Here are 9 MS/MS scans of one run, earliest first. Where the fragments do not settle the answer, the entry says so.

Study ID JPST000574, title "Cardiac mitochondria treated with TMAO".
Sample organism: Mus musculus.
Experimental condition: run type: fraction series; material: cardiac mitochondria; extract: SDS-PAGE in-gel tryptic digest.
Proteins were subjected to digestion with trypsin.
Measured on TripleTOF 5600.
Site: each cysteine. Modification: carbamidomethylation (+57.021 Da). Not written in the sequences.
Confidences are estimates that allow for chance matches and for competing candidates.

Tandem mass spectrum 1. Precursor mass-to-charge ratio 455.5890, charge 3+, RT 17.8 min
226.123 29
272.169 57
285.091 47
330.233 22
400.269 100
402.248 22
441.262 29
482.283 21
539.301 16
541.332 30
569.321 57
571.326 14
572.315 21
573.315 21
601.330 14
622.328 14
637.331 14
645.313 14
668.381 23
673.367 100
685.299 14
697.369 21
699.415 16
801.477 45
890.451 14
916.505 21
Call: RGVQQVTGHGGLR, probability 0.90
Marked peaks:
  569.321 b5
  441.262 b4
  668.381 b6
  402.248 y4
  697.369 y7
  539.301 y5

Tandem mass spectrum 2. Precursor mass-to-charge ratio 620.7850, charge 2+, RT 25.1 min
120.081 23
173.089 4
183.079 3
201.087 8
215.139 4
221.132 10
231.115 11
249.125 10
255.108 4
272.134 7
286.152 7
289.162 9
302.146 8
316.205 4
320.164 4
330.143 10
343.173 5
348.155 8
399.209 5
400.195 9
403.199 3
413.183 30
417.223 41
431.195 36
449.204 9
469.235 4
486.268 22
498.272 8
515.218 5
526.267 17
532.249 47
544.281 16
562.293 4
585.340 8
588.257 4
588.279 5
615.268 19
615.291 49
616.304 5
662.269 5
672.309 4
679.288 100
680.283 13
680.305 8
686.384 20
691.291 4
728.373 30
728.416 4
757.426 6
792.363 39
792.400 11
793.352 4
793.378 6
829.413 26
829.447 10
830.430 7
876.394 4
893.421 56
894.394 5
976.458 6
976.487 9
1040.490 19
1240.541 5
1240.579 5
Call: EAFTIM(ox)DQNR, probability 0.99
Marked peaks:
  679.288 y5
  893.421 y7
  532.249 y4
  417.223 y3
  792.363 y6
  431.195 b4-H2O
  728.373 y6-CH4SO
  829.413 y7-CH4SO
  120.081 immonium F
  1040.490 y8
  544.281 b5-H2O
  231.115 int FT-H2O
  330.143 b3-H2O
  249.125 int FT
  400.195 y3-NH3
  289.162 y2
  976.487 y8-CH4SO
  449.204 b4
  348.155 b3
  201.087 b2
  272.134 y2-NH3
  515.218 y4-NH3
  662.269 y5-NH3
  399.209 y3-H2O
  876.394 y7-NH3
  562.293 b5
  215.139 int TI
  320.164 a3
  173.089 a2
  183.079 b2-H2O

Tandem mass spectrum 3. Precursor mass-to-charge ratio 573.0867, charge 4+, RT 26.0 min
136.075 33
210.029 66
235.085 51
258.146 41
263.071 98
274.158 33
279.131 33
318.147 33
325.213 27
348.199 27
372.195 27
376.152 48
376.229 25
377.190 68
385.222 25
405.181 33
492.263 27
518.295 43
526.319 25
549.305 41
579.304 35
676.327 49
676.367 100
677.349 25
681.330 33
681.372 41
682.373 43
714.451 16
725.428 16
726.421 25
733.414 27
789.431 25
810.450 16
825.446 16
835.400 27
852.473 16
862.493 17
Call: no confident match

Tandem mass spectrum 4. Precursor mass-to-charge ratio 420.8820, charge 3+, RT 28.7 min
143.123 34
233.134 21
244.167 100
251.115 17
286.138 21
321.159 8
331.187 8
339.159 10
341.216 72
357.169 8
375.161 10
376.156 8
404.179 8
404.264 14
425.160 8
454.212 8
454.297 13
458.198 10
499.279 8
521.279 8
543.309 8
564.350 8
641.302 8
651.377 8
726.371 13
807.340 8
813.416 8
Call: GLDPYNM(ox)LPPK, probability 0.90
Marked peaks:
  244.167 y2
  341.216 y3
  286.138 b3
  454.297 y4
  375.161 int PYN
  651.377 y6-CH4SO
  807.340 b7

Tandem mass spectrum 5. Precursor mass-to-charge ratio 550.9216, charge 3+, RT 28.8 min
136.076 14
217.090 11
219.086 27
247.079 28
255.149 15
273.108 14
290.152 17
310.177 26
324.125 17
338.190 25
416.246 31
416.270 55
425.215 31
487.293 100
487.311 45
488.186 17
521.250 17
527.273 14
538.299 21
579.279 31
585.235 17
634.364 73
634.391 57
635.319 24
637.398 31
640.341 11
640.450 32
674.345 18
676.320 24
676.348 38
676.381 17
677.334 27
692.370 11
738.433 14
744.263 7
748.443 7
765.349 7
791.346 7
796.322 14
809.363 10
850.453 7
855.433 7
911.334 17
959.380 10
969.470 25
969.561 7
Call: QDM(ox)PPPGGYGPIDYK, probability 0.90
Marked peaks:
  310.177 y2
  969.470 y9
  674.345 y6-H2O
  488.186 b4
  585.235 b5
  136.076 immonium Y
  796.322 b8
  692.370 y6
  959.380 b9
  855.433 y7

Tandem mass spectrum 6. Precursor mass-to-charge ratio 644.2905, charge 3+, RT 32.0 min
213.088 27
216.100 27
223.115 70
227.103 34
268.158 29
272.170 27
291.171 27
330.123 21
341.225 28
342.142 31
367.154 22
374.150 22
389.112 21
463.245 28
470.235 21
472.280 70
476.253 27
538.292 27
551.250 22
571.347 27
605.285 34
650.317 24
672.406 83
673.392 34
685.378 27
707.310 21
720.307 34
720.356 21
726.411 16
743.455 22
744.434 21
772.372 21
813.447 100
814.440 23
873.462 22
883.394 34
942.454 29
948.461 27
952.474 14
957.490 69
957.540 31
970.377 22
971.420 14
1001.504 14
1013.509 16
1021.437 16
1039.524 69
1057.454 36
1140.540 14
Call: (ac)-STNTDLSLSSYDEGQGSK, probability 0.90
Marked peaks:
  1057.454 y10
  605.285 y6
  883.394 y8
  213.088 b2-H2O
  291.171 y3
  476.253 y5

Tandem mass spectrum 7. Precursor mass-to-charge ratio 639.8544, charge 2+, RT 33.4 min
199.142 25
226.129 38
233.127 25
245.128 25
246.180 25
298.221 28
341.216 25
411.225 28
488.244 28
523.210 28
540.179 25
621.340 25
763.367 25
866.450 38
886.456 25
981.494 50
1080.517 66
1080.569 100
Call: VVVDSDSLAFVK, probability 0.90
Marked peaks:
  1080.569 y10
  981.494 y9
  866.450 y8
  246.180 y2
  199.142 b2
  886.456 b9

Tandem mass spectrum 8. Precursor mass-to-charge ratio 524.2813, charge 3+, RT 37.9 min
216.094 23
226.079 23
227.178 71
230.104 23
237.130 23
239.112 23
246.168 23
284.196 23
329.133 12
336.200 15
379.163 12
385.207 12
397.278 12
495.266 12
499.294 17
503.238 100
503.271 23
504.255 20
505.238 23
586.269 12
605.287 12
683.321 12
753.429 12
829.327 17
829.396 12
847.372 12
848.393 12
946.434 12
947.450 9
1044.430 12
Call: LLGILDVENTPCAR, probability 0.90
Marked peaks:
  503.238 y4
  227.178 b2
  284.196 b3
  397.278 b4
  586.269 y5-H2O
  847.372 y7
  946.434 y8
  1044.430 y9-NH3

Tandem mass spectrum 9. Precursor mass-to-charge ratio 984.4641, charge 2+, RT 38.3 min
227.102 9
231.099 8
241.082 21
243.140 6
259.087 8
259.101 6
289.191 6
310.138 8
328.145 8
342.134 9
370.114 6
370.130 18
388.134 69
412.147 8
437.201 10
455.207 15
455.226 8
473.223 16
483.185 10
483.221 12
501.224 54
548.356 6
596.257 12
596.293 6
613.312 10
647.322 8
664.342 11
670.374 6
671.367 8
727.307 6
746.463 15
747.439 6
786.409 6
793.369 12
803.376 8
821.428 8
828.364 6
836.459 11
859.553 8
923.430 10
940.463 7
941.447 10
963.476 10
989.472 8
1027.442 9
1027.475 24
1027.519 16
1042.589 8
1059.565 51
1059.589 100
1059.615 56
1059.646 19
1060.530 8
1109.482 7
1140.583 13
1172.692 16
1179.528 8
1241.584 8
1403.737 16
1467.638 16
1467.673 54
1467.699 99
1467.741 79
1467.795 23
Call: EEEIPETISFEM(ox)LDAAK, probability 0.99
Marked peaks:
  1467.699 y13
  388.134 b3
  501.224 b4
  1027.475 y9
  241.082 b2-H2O
  370.130 b3-H2O
  473.223 a4
  793.369 y7
  664.342 y6
  923.430 b8-H2O
  963.476 y9-CH4SO
  941.447 b8
  231.099 a2
  259.087 b2
  1241.584 y11
  828.364 b7
  727.307 b6
  289.191 y3